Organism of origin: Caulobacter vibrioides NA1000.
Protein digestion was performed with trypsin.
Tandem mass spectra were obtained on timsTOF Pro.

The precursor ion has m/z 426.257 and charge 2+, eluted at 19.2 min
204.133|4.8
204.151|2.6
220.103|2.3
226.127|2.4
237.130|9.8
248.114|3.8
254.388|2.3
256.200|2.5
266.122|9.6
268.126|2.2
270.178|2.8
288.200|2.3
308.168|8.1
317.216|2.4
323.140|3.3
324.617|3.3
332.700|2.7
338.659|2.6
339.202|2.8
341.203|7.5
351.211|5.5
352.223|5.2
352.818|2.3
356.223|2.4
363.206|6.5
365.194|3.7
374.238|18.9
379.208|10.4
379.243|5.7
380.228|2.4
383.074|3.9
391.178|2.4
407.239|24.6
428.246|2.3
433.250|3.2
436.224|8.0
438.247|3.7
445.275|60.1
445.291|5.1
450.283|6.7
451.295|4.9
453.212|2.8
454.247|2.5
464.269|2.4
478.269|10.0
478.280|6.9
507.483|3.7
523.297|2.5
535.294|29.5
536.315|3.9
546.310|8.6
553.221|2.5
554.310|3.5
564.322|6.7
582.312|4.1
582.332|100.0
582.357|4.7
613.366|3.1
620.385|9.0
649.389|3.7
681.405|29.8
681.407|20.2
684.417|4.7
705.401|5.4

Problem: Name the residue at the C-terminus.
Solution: K (lysine).

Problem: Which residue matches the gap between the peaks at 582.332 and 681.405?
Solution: Measured gap 99.073 versus residue mass 99.068: a match to valine (V).

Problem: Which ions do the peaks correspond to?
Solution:
ion	m/z
y2	204.133
y3	317.216
y4	374.238
y5	445.275
y6	582.332
y7	681.405
y7²⁺	341.203
b3	270.178
b4	407.239
b5	478.280
b6	535.294
b8	705.401
y5-NH3	428.246
a4	379.243
int. HAG	266.122
int. VHA	308.168
int. HAGI	379.208

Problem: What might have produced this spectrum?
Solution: GIVHAGIGK
Estimated confidence: 0.99